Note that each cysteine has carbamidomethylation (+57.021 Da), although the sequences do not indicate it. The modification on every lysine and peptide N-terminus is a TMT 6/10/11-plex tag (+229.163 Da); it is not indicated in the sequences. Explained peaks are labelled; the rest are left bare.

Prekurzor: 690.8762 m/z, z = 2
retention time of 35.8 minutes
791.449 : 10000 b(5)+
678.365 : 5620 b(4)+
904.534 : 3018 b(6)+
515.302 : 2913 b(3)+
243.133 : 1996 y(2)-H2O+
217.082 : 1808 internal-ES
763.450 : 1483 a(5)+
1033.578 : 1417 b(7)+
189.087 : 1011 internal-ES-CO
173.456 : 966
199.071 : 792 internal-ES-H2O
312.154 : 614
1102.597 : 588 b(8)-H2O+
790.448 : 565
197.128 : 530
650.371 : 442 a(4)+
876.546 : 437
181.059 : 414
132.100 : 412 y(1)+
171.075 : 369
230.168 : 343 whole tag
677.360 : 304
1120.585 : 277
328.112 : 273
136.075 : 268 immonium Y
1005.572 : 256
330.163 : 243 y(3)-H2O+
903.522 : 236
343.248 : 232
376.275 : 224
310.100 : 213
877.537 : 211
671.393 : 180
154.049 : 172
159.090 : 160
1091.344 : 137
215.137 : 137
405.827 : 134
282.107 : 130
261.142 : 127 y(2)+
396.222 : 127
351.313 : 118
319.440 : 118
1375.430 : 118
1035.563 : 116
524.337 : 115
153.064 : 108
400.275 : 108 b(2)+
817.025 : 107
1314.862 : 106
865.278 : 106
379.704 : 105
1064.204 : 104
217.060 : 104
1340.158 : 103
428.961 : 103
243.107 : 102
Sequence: LGDYLIESEL (firm)
PTMs: only the fixed ones | Precursor mass error: -0.6 ppm | Explained intensity: 78% | Neutral mass: 1379.738 Da

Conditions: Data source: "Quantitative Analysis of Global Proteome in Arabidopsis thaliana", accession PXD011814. The specimen is from Arabidopsis thaliana. Sample conditions: material: seedling. Proteins were proteolysed with trypsin. Acquisition details: instrument Q Exactive, fragmentation HCD.